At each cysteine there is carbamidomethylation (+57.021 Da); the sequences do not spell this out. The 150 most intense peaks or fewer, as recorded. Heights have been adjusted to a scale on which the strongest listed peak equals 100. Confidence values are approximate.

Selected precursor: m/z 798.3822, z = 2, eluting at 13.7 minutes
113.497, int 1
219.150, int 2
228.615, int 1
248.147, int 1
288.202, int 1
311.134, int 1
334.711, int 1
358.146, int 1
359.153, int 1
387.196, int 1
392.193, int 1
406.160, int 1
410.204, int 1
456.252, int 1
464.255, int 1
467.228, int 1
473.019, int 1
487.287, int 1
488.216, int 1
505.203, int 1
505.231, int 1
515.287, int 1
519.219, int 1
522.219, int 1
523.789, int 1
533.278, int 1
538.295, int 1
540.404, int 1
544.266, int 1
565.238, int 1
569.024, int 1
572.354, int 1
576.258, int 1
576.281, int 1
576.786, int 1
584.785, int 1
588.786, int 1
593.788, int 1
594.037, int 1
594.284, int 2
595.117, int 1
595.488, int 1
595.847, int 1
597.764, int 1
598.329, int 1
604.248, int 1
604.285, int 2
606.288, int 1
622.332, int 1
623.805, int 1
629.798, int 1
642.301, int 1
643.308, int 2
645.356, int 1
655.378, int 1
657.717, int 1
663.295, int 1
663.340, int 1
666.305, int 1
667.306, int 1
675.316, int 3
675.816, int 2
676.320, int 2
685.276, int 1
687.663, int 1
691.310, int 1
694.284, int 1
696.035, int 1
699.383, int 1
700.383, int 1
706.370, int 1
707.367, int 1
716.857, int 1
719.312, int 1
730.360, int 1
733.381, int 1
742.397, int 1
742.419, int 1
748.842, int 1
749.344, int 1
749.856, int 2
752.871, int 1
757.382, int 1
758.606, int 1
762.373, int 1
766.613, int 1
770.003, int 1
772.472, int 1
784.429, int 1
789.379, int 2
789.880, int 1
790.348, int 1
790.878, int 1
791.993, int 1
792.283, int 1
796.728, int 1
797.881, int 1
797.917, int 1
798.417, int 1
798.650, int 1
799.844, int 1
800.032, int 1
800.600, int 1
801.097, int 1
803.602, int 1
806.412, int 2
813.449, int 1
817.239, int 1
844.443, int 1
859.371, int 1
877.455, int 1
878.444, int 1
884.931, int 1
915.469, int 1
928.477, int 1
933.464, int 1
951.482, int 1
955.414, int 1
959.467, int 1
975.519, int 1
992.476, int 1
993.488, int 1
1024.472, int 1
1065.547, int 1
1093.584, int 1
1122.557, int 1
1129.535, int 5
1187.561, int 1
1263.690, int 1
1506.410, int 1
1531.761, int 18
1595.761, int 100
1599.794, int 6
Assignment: VFYGHDASM[Oxidation]GLNLR (prob. 0.90)
Modified residues: oxidation on M9
Theoretical neutral mass: 1594.7562 Da
Bonds covered: 10 of 13
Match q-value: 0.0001
From protein: Zinc-dependent endopolyphosphatase (PPN2, P40152)
Position in protein: 273-286
Order not shown by the fragments: S8-M9, G10-L11, L13-R14
Peaks accounted for: 1595.761 precursor, 1129.535 y10, 675.316 y12++, 676.320 y12++ 13C2, 604.285 b5, 675.816 y12++ 13C, 789.379 precursor-H2O++, 219.150 a2, 806.412 y7, 593.788 y11++, 719.312 b6, 410.204 b3, 666.305 y12-H2O++, 859.371 b8-H2O, 392.193 b3-H2O, 742.419 y7-CH4SO, 1122.557 y11-CH4SO, 584.785 y11-H2O++, 790.348 b7, 467.228 b4, 288.202 y2, 789.880 precursor-H2O++ 13C, 748.842 y13++, 749.344 y13++ 13C, 928.477 y9-CH4SO, 572.354 y5, 597.764 b11++, 992.476 y9, 813.449 y8-CH4SO, 877.455 y8, 993.488 y9 13C

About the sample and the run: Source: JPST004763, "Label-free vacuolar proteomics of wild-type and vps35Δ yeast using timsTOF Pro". The sample originates from Saccharomyces cerevisiae. Sample details: strain: BY4741; material: isolated vacuoles; genotype: vps35 deletion; time: stationary phase. enzyme=trypsin. Acquisition was done on timsTOF Pro.